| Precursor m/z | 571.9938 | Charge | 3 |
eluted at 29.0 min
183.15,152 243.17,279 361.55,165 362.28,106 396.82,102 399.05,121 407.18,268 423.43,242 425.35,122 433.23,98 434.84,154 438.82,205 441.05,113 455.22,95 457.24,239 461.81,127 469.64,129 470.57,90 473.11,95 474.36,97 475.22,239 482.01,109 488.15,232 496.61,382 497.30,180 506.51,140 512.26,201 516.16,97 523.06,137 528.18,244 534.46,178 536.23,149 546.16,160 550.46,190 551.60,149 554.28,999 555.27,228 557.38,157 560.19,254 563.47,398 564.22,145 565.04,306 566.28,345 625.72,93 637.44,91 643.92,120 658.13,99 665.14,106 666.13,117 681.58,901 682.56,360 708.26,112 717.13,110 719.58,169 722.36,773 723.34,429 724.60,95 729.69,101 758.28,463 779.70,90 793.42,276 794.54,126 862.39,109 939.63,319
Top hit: KAPKSPVGVQPILNEH (secure)
Error: +1.3 ppm
Bonds covered: 6 of 15
Termini: one end was not made by the enzyme
Residues the ladder does not order: P3-K4, S5-G8, V9-Q10, P11-L13, N14-H16
Annotated peaks:
399.05,y3
407.18,b4-H2O
425.35,b4
475.22,y8++
496.61,b10++
512.26,y4 or b5
566.28,precursor-H2O+++
722.36,y6
723.34,y6 iso1
758.28,y14++
793.42,y15++

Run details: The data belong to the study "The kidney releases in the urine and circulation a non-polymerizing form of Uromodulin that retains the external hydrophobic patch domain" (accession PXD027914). The biological source of the sample is Homo sapiens. Recorded for this sample: method: Orbitrap Fusion Lumos, chymotrypsin digest, CID. Digested with chymotrypsin. Peptide fragmentation: CID. Fragments were measured at unit resolution, so match them within 0.5 m/z.